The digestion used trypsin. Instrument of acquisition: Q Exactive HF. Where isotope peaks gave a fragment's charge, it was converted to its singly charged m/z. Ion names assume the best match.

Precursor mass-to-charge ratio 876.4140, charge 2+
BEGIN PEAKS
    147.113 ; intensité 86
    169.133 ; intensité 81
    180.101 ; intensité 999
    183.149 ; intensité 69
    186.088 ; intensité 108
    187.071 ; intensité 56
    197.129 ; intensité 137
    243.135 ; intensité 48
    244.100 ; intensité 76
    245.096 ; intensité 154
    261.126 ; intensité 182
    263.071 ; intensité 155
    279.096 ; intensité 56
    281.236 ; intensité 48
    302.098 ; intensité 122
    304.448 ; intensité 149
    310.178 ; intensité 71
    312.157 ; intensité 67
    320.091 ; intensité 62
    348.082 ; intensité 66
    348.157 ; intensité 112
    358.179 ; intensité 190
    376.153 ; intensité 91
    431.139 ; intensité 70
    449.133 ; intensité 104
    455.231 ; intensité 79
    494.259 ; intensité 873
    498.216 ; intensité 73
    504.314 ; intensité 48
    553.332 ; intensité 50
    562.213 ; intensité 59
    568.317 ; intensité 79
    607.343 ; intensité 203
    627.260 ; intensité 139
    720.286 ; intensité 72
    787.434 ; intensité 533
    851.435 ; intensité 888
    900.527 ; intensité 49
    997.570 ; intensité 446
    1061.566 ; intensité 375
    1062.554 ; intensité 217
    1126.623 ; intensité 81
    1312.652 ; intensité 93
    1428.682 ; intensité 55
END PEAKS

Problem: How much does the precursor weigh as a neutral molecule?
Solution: 1750.813 Da, obtained as 2 × (m/z − 1.00728).

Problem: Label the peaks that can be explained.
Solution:
147.11,y1 +K
310.18,y2 +Y
494.26,y4 +PS
607.34,y5 +L
851.44,y7 +PM[Oxidation]
1061.57,y9 +PL
261.13,b2 +LM[Oxidation]
376.15,b3 +D
562.21,b5 +GE
787.43,y7-CH4SO
997.57,y9-CH4SO
197.13,b2-CH4SO
312.16,b3-CH4SO
498.22,b5-CH4SO
627.26,b6-CH4SO
348.16,a3
302.10,DGE internal
320.09,M[Oxidation]DG internal
358.18,LPM[Oxidation] internal
431.14,DGEE internal
449.13,M[Oxidation]DGE internal
455.23,PLPM[Oxidation] internal
568.32,PLPM[Oxidation]L internal

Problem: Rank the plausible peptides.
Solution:
1. LM[Oxidation]DGEEPLPM[Oxidation]LPSYK, 0.99

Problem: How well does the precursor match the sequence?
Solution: The expected m/z is 876.4152, making the error -1.3 ppm.

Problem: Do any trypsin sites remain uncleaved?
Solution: None present.

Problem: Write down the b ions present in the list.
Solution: b2, b3 and b5.